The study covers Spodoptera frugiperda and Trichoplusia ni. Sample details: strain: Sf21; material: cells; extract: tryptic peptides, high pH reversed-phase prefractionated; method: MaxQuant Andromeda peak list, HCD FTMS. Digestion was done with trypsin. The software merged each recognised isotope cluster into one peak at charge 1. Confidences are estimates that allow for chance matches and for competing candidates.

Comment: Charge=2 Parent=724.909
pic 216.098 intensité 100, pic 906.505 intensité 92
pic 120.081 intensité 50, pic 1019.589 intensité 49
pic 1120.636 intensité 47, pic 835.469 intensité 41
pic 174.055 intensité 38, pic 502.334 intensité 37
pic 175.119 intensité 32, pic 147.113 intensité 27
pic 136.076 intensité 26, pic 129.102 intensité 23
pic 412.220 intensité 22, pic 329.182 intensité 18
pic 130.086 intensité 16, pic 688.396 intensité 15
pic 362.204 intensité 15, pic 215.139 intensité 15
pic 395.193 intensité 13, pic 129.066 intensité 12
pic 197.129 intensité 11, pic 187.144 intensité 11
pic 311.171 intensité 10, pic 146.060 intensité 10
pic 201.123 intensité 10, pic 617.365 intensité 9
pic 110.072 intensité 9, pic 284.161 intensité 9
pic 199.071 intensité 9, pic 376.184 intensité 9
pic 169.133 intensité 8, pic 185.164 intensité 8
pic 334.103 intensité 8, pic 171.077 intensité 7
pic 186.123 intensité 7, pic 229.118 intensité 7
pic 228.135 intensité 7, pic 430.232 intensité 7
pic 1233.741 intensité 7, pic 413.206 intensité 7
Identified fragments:
immonium F: 120.081
y1+: 175.119
int LT-CO: 187.144
int LT-H2O: 197.129
b2-NH3+: 199.071
int DL-CO: 201.123
int LT: 215.139
b2+: 216.098
int NL: 228.135
int DL: 229.118
b3-H2O+: 311.171
b3+: 329.182
b4-H2O+: 412.220
b4-NH3+: 413.206
b4+: 430.232
y4+: 502.334
y5+: 617.365
y6+: 688.396
y7+: 835.469
y8+: 906.505
y9+: 1019.589
y10+: 1120.636
Candidates, best first:
* TNLTIAFADLTLR: confident
Modifications: none
Monoisotopic mass: 1447.8035 Da
Bond coverage: 9 of 12
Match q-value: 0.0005
Observed mass: 1447.803 Da
Residues the ladder does not order: T1-N2, L10-L12